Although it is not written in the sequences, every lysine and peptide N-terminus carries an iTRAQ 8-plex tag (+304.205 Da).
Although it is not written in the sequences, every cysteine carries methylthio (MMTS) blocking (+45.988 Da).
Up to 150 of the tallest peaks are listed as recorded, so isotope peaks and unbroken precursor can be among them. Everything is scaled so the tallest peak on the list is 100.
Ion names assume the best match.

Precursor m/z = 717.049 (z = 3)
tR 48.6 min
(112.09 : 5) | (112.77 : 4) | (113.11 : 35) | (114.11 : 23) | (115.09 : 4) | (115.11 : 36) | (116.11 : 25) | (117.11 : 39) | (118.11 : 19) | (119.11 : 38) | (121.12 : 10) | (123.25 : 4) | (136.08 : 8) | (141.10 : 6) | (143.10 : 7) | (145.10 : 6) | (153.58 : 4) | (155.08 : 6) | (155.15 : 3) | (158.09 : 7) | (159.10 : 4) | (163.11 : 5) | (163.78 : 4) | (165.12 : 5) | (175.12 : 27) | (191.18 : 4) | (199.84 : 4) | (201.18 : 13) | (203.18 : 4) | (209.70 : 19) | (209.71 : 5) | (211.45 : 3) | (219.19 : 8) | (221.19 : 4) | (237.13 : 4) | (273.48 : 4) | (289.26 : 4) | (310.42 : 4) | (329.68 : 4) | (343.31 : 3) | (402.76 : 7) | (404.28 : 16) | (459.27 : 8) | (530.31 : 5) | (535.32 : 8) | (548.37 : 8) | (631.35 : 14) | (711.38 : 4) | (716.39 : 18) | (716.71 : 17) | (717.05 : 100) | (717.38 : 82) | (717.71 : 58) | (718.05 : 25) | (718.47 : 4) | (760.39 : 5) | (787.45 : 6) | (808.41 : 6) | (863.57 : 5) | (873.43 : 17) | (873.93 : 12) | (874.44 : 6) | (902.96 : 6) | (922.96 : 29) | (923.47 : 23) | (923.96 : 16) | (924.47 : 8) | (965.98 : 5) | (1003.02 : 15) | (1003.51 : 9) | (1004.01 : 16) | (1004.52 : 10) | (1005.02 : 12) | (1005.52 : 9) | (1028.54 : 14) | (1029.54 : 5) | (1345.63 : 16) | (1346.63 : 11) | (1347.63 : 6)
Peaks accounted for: 717.05 -> precursor 3+, 717.38 -> precursor 3+ M+1, 717.71 -> precursor 3+ M+2, 117.11 -> reporter, 119.11 -> reporter, 115.11 -> reporter, 113.11 -> reporter, 175.12 -> y1, 718.05 -> precursor 3+ M+3, 116.11 -> reporter, 114.11 -> reporter, 118.11 -> reporter, 873.43 -> y18 2+, 1345.63 -> y15, 404.28 -> b1, 1028.54 -> y12, 631.35 -> y7, 873.93 -> y18 2+ M+1, 1346.63 -> y15 M+1, 121.12 -> reporter, 459.27 -> y5, 535.32 -> b2, 158.09 -> y1-NH3, 402.76 -> b4 2+, 902.96 -> b16 2+, 1347.63 -> y15 M+2, 787.45 -> y9, 112.09 -> immonium R-NH3, 1029.54 -> y12 M+1, 530.31 -> y6, 711.38 -> precursor-NH3 3+
Peptide matches: {"VMLRPACPGSGVTAGGAVR": "almost certain"}
Modifications: only the fixed ones; Chemical formula: C83[13C]7H157N28[15N]O25S3; Monoisotopic mass: 2148.1273 Da; Share of listed intensity explained: 65%

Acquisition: This sample is of Triticum aestivum origin. Protease for the digest: trypsin. Which instrument? Q Exactive HF.